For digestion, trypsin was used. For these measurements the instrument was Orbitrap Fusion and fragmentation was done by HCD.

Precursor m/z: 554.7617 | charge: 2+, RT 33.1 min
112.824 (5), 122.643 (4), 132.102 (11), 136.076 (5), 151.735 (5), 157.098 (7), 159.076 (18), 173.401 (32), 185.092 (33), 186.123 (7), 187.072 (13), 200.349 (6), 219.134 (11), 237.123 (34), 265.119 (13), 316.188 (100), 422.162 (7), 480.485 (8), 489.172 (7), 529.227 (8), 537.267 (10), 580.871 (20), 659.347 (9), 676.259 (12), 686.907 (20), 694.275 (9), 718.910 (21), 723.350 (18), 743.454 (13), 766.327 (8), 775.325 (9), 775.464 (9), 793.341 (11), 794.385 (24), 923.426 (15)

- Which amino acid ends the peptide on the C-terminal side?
  Leucine or isoleucine (L/I)

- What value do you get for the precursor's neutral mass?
  By the relation M = (m/z − 1.00728) × 2, M is 1107.509 Da.

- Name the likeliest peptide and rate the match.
  TYEEGGGVPSL (almost certain)

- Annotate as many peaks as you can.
  y_1 132.10
imm Y 136.08
y_2 219.13
a_2 237.12
b_2 265.12
y_3 316.19
b_7-H2O 676.26
b_7 694.28
b_8-H2O 775.33
b_8 793.34

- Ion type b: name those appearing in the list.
  b2, b7 and b8.